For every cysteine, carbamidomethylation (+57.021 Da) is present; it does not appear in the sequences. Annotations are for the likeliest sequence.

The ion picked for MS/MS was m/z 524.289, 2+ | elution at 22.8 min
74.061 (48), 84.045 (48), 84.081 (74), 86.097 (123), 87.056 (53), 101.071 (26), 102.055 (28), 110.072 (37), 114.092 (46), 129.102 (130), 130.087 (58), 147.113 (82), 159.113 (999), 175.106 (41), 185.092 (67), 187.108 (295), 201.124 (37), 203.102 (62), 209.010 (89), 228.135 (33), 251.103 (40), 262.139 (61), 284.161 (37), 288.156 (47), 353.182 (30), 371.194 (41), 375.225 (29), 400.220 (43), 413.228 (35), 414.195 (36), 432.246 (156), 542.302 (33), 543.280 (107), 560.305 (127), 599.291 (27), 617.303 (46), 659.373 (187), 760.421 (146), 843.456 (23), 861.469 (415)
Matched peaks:
* 159.113 = a2
* 861.469 = y8
* 187.108 = b2
* 659.373 = y6
* 432.246 = y4
* 760.421 = y7
* 129.102 = y1-18
* 560.305 = y5
* 86.097 = imm L/I
* 543.280 = y5-17
* 147.113 = y1
* 84.081 = imm K-17
* 185.092 = TT-18 internal
* 203.102 = TT internal
* 262.139 = y2
* 130.087 = y1-17
* 84.045 = imm Q-17
* 74.061 = imm T
* 288.156 = b3
* 175.106 = TT-28 internal
* 371.194 = b4-18
* 201.124 = VT internal
* 228.135 = VQ internal
* 375.225 = y3
* 101.071 = imm Q
* 843.456 = y8-18
Putative peptide: SVTTVQGLDK (very strong)
Mods: none | Chemical formula: C44H78N12O17

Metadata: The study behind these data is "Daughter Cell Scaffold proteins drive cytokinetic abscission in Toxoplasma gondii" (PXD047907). Source species: Toxoplasma gondii GT1. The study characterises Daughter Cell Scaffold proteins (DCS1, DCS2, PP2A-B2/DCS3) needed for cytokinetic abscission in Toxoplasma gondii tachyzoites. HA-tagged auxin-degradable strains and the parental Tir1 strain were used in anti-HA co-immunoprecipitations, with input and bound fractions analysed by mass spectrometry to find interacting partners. Sample conditions: material: tachyzoites. Protein digestion was performed with trypsin. Instrument | Q Exactive.